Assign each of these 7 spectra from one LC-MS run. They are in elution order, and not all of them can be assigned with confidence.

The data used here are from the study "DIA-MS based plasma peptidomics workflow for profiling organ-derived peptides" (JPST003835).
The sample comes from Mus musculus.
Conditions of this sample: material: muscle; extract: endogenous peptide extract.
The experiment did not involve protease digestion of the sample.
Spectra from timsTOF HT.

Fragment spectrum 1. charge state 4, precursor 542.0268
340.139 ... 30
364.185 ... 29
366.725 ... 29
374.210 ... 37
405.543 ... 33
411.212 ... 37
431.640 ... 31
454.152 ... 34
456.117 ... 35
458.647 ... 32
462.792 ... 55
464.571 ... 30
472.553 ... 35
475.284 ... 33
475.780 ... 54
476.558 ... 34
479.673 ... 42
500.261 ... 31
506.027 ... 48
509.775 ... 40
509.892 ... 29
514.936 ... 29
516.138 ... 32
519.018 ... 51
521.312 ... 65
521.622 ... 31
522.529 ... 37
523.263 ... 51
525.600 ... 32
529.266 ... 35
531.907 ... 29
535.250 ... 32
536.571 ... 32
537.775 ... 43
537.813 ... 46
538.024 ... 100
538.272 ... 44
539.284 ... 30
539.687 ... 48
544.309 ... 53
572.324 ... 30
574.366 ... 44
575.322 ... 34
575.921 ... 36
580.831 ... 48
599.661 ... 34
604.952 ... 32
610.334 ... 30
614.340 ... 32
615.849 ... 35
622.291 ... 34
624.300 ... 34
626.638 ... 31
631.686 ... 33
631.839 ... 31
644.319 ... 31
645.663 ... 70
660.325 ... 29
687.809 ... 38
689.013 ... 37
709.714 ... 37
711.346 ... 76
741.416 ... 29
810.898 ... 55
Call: MVATPLASTANSLSGDALTFPT 60%
Identified fragments:
364.185: y3
500.261: b5
537.775: prec-NH3++++
538.024: prec-NH3++++ isotope
538.272: prec-NH3++++ 2nd isotope

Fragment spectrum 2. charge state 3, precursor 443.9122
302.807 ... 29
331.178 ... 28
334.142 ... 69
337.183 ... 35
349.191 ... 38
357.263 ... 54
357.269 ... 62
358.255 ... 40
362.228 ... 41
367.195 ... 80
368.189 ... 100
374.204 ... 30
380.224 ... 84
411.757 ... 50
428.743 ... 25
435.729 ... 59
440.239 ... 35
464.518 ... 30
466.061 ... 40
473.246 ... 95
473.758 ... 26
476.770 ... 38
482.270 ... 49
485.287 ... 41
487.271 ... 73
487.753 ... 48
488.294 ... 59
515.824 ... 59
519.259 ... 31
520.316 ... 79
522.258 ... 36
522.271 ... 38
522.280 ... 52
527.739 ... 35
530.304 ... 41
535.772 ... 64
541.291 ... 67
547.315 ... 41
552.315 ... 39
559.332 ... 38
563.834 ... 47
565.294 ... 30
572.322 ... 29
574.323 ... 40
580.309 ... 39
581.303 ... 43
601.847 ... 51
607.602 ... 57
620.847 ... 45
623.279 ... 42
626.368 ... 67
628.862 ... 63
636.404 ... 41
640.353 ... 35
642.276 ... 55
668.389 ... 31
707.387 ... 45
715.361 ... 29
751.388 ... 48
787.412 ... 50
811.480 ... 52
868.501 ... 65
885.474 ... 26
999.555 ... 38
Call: GEFKGKYYPLK 90%
Modified residues: none
Explained intensity: 12%
Bond coverage: 5 of 10
Identified fragments:
520.316: y4
811.480: y6
868.501: y7
334.142: b3
519.259: b5
535.772: b9++

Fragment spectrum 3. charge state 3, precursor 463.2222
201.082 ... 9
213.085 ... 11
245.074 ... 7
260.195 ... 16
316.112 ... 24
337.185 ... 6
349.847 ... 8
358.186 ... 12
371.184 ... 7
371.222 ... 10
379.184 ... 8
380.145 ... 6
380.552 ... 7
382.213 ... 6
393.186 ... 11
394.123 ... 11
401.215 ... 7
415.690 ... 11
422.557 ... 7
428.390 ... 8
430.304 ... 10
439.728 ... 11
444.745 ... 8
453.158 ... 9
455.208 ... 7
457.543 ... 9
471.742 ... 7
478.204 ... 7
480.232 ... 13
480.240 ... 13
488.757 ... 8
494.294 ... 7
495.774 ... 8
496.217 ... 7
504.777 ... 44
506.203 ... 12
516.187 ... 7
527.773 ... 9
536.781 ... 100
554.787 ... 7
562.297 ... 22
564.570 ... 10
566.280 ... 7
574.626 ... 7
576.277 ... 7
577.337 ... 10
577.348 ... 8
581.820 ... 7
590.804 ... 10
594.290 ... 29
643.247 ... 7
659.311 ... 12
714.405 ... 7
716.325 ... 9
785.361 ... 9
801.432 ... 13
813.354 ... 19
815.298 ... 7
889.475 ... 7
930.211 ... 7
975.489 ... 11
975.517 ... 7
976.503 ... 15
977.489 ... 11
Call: AEDPSSSHM[Oxidation]GIKI 99%
Modified residues: oxidation on M9
Explained intensity: 43%
Bond coverage: 8 of 12
Identified fragments:
260.195: y2
430.304: y4
577.337: y5
714.405: y6
801.432: y7
401.215: y7++
975.489: y9
536.781: y10++
358.186: y10+++
594.290: y11++
316.112: b3
504.777: y10-CH4SO++
527.773: y10-H2O++
457.543: prec-NH3+++
455.208: HM[Oxidation]GI internal
496.217: PSSSH internal
643.247: PSSSHM[Oxidation] internal

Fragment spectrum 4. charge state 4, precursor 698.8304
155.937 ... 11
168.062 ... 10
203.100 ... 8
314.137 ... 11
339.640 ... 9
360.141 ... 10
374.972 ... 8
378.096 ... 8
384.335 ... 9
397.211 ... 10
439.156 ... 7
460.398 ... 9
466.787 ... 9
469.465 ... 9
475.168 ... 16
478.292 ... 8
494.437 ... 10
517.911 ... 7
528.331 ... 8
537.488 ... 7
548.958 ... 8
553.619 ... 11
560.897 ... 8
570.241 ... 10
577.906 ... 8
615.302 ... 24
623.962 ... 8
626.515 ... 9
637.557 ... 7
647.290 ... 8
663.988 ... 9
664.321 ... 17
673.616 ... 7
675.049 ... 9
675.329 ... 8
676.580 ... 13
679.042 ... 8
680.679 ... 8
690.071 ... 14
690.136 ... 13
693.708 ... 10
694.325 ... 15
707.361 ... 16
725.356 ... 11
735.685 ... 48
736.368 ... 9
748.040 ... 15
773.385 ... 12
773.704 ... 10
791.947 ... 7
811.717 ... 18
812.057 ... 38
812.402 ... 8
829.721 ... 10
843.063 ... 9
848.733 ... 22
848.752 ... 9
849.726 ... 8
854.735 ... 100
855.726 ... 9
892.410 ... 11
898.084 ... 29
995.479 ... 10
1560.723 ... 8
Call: TEEDLSQFGQQRQYGQERSQSYK 90%
Modified residues: none
Explained intensity: 38%
Bond coverage: 6 of 22
Identified fragments:
397.211: y3
995.479: y16++
663.988: y16+++
735.685: y18+++
773.385: y19+++
811.717: y20+++
854.735: y21+++
360.141: b3
475.168: b4
570.241: b5-H2O
203.100: a2
694.325: prec-H2O++++
664.321: y16+++ isotope
812.057: y20+++ isotope

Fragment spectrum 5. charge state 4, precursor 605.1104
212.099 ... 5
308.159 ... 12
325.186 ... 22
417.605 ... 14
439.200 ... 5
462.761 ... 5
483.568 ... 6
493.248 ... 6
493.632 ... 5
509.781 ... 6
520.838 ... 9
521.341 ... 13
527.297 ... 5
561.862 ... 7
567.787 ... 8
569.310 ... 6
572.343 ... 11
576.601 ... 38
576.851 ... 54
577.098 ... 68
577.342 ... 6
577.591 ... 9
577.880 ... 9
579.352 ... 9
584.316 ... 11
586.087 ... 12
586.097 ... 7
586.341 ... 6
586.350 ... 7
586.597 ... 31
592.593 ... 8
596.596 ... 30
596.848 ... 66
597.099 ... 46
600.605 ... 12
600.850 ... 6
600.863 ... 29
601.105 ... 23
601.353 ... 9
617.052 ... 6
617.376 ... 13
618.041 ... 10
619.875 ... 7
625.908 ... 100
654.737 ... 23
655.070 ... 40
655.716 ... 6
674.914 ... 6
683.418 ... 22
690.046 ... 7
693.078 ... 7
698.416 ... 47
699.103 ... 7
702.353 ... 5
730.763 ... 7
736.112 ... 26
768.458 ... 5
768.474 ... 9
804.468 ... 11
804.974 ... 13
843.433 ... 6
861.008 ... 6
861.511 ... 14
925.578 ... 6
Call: NPLMIKINQDPLGIQGRRILK 99%
Modified residues: none
Explained intensity: 54%
Bond coverage: 10 of 20
Identified fragments:
520.838: y9++
625.908: y11++
417.605: y11+++
683.418: y12++
804.468: y14++
861.008: y15++
617.052: y16+++
654.737: y17+++
698.416: y18+++
736.112: y19+++
768.458: y20+++
576.601: y20++++
212.099: b2
325.186: b3
569.310: b5
584.316: b10++
674.914: y12-NH3++
308.159: b3-NH3
439.200: b4-NH3
600.605: prec-H2O++++
600.850: prec-NH3++++
576.851: y20++++ isotope
577.098: y20++++ 2nd isotope
655.070: y17+++ isotope
804.974: y14++ isotope

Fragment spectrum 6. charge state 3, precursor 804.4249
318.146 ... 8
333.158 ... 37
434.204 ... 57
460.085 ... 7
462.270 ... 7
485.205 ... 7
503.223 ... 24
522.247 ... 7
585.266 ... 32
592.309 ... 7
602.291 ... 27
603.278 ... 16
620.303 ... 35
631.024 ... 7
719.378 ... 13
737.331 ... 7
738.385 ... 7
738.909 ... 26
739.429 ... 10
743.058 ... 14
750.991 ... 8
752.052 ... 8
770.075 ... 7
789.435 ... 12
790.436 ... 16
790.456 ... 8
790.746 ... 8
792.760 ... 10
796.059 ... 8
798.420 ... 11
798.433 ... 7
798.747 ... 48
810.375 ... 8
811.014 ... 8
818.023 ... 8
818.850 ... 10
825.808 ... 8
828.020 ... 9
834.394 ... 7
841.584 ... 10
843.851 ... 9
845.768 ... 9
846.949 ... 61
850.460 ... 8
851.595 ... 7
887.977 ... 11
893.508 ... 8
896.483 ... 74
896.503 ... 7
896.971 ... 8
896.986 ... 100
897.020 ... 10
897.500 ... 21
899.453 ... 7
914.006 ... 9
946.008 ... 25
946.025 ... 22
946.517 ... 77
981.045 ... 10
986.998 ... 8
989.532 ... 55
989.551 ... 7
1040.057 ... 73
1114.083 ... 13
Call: ANFTSVVDTPEIIHAQQVKNLS 90%
Modified residues: none
Explained intensity: 60%
Bond coverage: 9 of 21
Identified fragments:
738.909: y13++
789.435: y14++
846.949: y15++
896.483: y16++
946.025: y17++
989.532: y18++
333.158: b3
434.204: b4
620.303: b6
719.378: b7
834.394: b8
798.420: b15++
1040.057: b19++
798.433: y7-H2O
887.977: y16-NH3++
503.223: b5-H2O
602.291: b6-H2O
603.278: b6-NH3
592.309: a6
798.747: prec-NH3+++
896.986: y16++ isotope

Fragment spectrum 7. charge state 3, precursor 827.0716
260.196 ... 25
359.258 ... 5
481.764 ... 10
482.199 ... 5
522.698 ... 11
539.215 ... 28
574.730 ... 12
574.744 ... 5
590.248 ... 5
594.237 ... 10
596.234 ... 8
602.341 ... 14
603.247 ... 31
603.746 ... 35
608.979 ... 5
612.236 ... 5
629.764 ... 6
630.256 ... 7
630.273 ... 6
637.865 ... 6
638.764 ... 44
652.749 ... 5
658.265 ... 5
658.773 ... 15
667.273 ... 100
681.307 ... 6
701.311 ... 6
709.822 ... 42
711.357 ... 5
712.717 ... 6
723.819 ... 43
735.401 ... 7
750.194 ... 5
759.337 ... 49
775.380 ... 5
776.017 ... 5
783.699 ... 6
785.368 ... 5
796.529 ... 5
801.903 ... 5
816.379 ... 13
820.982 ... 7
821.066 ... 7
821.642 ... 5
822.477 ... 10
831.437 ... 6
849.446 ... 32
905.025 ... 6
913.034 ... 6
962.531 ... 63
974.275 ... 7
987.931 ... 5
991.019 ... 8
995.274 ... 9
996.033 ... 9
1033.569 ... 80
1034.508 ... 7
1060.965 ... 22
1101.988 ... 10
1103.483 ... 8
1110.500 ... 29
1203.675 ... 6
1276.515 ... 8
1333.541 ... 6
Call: NSNSHSSTFDAGAGIALNDNFVKL 90%
Modified residues: none
Explained intensity: 72%
Bond coverage: 11 of 23
Identified fragments:
260.196: y2
735.401: y6
849.446: y7
962.531: y8
481.764: y8++
1033.569: y9
1203.675: y11
602.341: y11++
637.865: y12++
539.215: b10++
574.730: b11++
603.247: b12++
1276.515: b13
638.764: b13++
1333.541: b14
667.273: b14++
723.819: b15++
759.337: b16++
1060.965: b21++
1110.500: b22++
831.437: y7-H2O
594.237: b12-H2O++
629.764: b13-H2O++
630.256: b13-NH3++
658.265: b14-H2O++
1101.988: b22-NH3++
821.066: prec-H2O+++
603.746: b12++ isotope